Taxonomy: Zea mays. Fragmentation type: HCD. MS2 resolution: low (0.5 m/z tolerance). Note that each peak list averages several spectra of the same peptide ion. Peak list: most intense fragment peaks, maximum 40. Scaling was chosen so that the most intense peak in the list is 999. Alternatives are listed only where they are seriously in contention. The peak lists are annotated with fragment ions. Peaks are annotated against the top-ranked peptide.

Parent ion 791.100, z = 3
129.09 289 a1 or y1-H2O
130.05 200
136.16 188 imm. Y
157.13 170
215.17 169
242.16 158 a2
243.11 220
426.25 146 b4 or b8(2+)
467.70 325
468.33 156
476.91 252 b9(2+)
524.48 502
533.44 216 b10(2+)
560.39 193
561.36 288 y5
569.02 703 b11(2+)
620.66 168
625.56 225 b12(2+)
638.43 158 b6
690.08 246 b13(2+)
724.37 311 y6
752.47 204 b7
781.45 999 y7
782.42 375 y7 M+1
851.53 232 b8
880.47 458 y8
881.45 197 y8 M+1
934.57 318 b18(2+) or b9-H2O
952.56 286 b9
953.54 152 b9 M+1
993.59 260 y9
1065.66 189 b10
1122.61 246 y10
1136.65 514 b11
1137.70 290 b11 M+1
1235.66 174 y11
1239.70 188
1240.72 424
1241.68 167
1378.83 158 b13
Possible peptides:
* RLVGPDNVTLALELVGYGEEVK 99%
PTMs: none | Theoretical neutral mass: 2370.2795 Da | Explained intensity: 74% | Bonds covered: 12 of 21 | Stretches of unproven order: R1-D6, G18-K22